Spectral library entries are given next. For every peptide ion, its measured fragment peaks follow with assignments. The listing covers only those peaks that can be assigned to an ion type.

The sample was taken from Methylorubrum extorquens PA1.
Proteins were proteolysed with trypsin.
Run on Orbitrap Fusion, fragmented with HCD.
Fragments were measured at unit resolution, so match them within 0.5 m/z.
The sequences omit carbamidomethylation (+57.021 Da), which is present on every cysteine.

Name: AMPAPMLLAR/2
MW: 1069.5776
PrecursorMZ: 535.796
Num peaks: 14
175.1 208 y1+ or a2+
185.2 84 b2-H2O+
203.0 83 b2+
229.1 48 y2-NH3+
350.8 967 y6++
386.3 73 y7++
434.7 209 y8++
472.4 95 y4+
603.5 92 y5+
700.5 999 y6+
701.6 132 y6+ 13C
771.5 149 y7+
868.6 435 y8+
869.5 65 y8+ 13C
Estimated confidence: 0.99

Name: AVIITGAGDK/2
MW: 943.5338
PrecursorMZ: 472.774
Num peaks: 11
143.1 999 a2+
171.1 549 b2+
262.1 124 y2+
447.0 433 y5+
548.3 596 y6+
549.3 151 y6+ 13C
626.2 340 b7+
661.4 619 y7+
662.5 132 y7+ 13C
774.6 393 y8+
775.6 123 y8+ 13C
Estimated confidence: 0.99

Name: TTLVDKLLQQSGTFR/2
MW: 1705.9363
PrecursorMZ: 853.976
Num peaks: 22
175.1 150 y1+ or a2+
185.0 200 b2-H2O+
298.2 727 b3-H2O+
387.3 126 a4+
480.2 209 y4+
589.6 145 y10++
647.2 324 y11++
695.5 412 y6+
753.0 542 y13++
771.6 146 b7+
803.5 147 y14++
823.4 778 y7+
845.2 624 precursor-H2O++
884.6 184 b8+
885.7 118 b8+ 13C
918.5 261 y8-H2O+
936.6 999 y8+
1049.7 998 y9+
1050.8 192 y9+ 13C
1292.8 465 y11+
1293.9 148 y11+ 13C
1504.9 129 y13+
Estimated confidence: 0.99

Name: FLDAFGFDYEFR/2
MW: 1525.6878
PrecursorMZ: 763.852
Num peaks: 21
175.0 58 y1+
233.1 786 a2+
261.1 246 b2+
322.1 103 y2+
376.2 477 b3+
377.2 46 b3+ 13C
419.2 118 a4+
447.2 121 b4+
597.3 60 y4-NH3+
614.4 219 y4+
615.3 69 y4+ 13C
729.3 206 y5+
876.4 111 y6+
916.4 42 y7-NH3+
933.4 999 y7+
934.5 265 y7+ 13C
1080.5 281 y8+
1081.6 95 y8+ 13C
1151.6 167 y9+
1266.5 358 y10+
1267.7 95 y10+ 13C
Estimated confidence: 0.99